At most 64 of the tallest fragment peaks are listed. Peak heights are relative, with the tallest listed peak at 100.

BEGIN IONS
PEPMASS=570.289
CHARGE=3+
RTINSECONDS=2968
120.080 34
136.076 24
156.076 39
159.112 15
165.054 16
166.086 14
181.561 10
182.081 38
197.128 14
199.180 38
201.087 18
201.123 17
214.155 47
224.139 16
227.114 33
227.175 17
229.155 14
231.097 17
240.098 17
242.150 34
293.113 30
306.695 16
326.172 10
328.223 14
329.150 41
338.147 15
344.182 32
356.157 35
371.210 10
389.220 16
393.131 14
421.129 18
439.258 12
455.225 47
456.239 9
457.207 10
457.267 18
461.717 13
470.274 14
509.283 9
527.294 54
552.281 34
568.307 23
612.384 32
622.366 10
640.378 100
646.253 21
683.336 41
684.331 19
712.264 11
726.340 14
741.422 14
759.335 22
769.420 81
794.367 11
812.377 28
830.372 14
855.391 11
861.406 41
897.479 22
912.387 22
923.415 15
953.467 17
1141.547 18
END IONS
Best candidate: ERIAGLEQEDLVEAH 0.99
Modifications: none
Calculated mass: 1707.8428 Da
Share of listed intensity explained: 45%
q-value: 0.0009
Protein: NAD-dependent protein deacetylase sirtuin-2 (SIRT2, Q8IXJ6)
Location: 173-187
Species: Homo sapiens
Measured neutral mass: 1707.845 Da
Peptide ends: one end was not made by the enzyme
Order taken from the database: E1-A4
Peaks accounted for: 156.076 (y1), 227.114 (y2), 242.150 (IAG internal), 338.147 (y3-H2O), 356.157 (y3), 455.225 (y4), 461.717 (y8-H2O++), 470.274 (b4), 509.283 (b5-H2O), 527.294 (b5), 568.307 (y5), 612.384 (a6), 622.366 (b6-H2O), 640.378 (b6), 683.336 (y6), 741.422 (a7), 769.420 (b7), 794.367 (y7-H2O), 812.377 (y7), 897.479 (b8), 923.415 (y8-NH3), 1141.547 (b10)

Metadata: Derived from Homo sapiens. The peptides result from digestion with chymotrypsin. The measurements used Orbitrap Eclipse as the mass spectrometer and HCD for fragmentation.